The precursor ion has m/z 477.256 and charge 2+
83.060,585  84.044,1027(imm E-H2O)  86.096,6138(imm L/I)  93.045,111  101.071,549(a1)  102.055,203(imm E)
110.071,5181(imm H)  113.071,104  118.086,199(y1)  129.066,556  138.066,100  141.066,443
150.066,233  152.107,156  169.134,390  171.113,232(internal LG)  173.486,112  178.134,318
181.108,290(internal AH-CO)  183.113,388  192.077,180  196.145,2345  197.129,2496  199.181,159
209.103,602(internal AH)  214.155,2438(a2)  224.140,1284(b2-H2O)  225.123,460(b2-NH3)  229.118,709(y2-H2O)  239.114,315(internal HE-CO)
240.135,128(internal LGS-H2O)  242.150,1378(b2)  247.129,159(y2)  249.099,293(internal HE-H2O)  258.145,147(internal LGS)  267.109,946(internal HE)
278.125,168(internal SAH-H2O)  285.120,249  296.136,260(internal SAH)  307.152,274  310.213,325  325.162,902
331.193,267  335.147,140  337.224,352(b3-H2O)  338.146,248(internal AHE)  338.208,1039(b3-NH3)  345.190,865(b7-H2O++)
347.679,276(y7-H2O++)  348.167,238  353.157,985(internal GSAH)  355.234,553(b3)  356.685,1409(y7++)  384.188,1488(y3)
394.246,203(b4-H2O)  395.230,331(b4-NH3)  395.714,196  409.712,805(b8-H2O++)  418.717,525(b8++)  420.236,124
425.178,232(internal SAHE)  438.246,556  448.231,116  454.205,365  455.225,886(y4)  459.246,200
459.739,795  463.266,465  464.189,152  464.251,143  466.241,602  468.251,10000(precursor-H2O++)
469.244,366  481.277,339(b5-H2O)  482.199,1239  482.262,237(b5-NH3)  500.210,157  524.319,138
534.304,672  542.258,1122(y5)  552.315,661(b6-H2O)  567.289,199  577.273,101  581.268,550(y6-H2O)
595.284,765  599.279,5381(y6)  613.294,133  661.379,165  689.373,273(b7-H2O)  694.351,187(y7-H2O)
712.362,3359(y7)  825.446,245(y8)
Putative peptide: QLLGSAHEV (confidence 99%)
Mods: none
Chemical formula: C41H68N12O14
Explained intensity: 75%
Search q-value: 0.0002

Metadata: Sample species: Homo sapiens. Sample conditions: run type: fraction series; strain: SK-N-MC expressing HLA-A*02:01; material: cells; health: Ewing sarcoma; treatment: interferon gamma; dose: 100 IU/mL; time: 24 h; extract: HLA class I peptides (bb7.2 immunoprecipitation); fraction: 5. Data were acquired on peptides that had not been treated with a protease. Fragmentation by HCD; spectra measured on Orbitrap Fusion.